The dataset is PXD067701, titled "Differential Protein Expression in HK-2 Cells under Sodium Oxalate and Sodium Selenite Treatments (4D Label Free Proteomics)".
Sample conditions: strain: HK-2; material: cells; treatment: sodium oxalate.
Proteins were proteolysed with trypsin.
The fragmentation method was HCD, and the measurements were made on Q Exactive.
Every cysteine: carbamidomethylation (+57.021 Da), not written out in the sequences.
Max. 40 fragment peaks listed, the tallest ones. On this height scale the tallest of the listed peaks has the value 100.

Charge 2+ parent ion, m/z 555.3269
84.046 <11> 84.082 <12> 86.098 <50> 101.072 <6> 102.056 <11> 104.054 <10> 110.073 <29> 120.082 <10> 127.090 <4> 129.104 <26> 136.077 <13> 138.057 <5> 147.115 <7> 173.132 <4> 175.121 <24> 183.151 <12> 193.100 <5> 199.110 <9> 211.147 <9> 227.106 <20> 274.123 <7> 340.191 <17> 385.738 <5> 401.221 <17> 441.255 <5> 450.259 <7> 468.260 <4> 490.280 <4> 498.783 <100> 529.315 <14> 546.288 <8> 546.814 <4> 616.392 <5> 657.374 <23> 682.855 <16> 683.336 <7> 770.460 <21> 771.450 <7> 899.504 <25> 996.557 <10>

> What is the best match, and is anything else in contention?
LPEIQKPER
Assignment confidence: 0.99

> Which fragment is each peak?
y8^2 498.78; imm(L/I) 86.10; y7 899.50; y1 175.12; y5 657.37; y6 770.46; PE internal 227.11; y3 401.22; b3 340.19; y4 529.32; imm(K-NH3) 84.08; a2 183.15; imm(E) 102.06; imm(E-H2O) 84.05; y8 996.56; PE-CO internal 199.11; b2 211.15; y7^2 450.26; imm(Q) 101.07; y7-H2O^2 441.26; y6^2 385.74; prec-NH3^2 546.81